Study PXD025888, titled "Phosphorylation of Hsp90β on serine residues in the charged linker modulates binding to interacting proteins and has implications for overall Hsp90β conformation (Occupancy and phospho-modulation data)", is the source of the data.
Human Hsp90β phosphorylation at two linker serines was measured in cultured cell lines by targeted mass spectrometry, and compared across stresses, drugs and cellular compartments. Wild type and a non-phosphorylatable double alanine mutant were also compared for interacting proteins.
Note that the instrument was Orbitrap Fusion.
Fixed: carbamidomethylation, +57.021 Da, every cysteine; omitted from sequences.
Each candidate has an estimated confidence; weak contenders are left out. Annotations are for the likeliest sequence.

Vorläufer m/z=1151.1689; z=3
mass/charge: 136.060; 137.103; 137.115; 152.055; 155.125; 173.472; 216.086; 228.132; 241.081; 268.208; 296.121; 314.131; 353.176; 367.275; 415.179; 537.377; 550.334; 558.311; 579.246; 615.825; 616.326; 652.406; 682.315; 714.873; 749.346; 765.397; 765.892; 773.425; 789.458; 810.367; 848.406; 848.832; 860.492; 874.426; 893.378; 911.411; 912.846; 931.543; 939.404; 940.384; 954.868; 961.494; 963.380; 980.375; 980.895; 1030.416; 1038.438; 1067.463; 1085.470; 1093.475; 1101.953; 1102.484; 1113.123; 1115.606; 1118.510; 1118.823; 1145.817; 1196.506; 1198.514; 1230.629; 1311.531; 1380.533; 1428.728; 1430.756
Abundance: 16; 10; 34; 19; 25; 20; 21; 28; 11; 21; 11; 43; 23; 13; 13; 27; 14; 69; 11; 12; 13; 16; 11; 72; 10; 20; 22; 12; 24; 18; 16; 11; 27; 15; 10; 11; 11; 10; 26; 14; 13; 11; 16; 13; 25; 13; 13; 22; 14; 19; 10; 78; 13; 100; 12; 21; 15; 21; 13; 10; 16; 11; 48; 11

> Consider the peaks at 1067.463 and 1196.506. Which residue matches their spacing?
The gap is 129.043, which matches glutamate (E), residue mass 129.043.

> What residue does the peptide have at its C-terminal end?
It is lysine (K).

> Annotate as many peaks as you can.
155.13  y1
268.21  y2
367.28  y3
537.38  y5
652.41  y6
789.46  y7
860.49  y8
931.54  y9
1115.61  y11
558.31  y11^2+
1230.63  y12
615.83  y12^2+
1428.73  y14
714.87  y14^2+
765.40  y15^2+
353.18  b3
682.32  b6
810.37  b7
939.40  b8
1067.46  b9
1196.51  b10
1311.53  b11
137.12  y1-H2O
1380.53  b12-H3PO4
912.85  b16-H3PO4^2+
963.38  b17-H3PO4^2+
911.41  a8
1118.51  precursor-H3PO4^3+
296.12  int. PTD-H2O
314.13  int. PTD
415.18  int. TPTD
579.25  int. PSAAHD
616.33  y12^2+ M+1
765.89  y15^2+ M+1

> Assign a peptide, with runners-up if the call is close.
GER[Label:13C(6)15N(4)]PTMQEQEDS[Phospho]EEGETPTDPSAAHDGIVIK[Label:13C(6)15N(2)], fairly confident; GER[Label:13C(6)15N(4)]PTMQEQEDSEEGET[Phospho]PTDPSAAHDGIVIK[Label:13C(6)15N(2)], doubtful
The fragments leave the site open.

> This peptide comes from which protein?
Zinc finger protein 777 (ZNF777, Q9ULD5), residues 340 to 370.